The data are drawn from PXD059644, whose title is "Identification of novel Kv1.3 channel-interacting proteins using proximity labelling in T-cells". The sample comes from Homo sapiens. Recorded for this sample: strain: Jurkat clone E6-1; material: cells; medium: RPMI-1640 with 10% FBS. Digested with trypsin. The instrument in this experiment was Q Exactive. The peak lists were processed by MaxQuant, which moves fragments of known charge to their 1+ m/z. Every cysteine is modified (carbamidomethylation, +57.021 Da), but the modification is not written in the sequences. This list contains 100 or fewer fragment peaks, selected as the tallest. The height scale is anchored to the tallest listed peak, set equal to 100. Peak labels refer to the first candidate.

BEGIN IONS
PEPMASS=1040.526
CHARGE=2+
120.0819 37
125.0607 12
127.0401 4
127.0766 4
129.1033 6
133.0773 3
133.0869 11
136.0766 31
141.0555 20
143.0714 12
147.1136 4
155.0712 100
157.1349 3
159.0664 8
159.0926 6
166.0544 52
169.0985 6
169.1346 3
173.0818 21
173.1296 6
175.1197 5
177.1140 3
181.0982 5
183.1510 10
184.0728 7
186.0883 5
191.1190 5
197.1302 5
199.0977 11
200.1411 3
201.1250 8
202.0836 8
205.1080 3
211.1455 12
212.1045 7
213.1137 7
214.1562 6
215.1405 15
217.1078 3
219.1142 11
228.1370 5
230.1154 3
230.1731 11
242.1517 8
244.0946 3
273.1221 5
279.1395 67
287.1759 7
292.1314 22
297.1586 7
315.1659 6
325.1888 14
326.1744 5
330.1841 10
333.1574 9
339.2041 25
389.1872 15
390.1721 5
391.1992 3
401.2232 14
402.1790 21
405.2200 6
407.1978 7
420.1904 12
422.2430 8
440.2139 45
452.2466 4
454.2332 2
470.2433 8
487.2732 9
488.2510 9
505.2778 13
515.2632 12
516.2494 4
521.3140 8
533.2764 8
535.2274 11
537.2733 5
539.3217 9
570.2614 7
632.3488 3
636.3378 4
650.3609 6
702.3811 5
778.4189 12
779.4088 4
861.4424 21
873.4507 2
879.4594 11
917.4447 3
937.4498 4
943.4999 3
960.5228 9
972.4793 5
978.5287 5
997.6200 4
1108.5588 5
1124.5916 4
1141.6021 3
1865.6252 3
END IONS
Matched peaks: 120.0819 [imm(F)] | 136.0766 [imm(Y)] | 166.0544 [y1] | 191.1190 [a2] | 215.1405 [y2-64] | 219.1142 [b2] | 273.1221 [int. ANS] | 279.1395 [y2] | 297.1586 [int. NSL-18] | 315.1659 [int. NSL] | 325.1888 [int. PIN] | 326.1744 [int. DPL] | 333.1574 [b3] | 339.2041 [int. PLQ] | 389.1872 [y3-18] | 390.1721 [y3-17] | 391.1992 [int. VYQ] | 402.1790 [b4-18] | 407.1978 [y3] | 420.1904 [b4] | 440.2139 [int. PIND] | 454.2332 [int. DPLQ] | 505.2778 [a5] | 515.2632 [b5-18] | 516.2494 [b5-17] | 533.2764 [b5] | 537.2733 [int. PINDP] | 539.3217 [int. PLQTV] | 570.2614 [y4] | 702.3811 [int. PLQTVY] | 972.4793 [b9]
Call: FANSLPINDPLQTVYQLM[Oxidation]
ID confidence: almost certain, 99%
Formula: C94H146N22O29S; Calculated mass: 2079.0347 Da; Bonds covered: 9 of 17; Source protein: Protein transport protein Sec16A (SEC16A, O15027); Location: 1665-1682; Organism: Homo sapiens; Neutral mass: 2079.037 Da; Specificity: one end was not made by the enzyme; Residues whose order the peaks leave open: F1-A2, P6-D9, P10-V14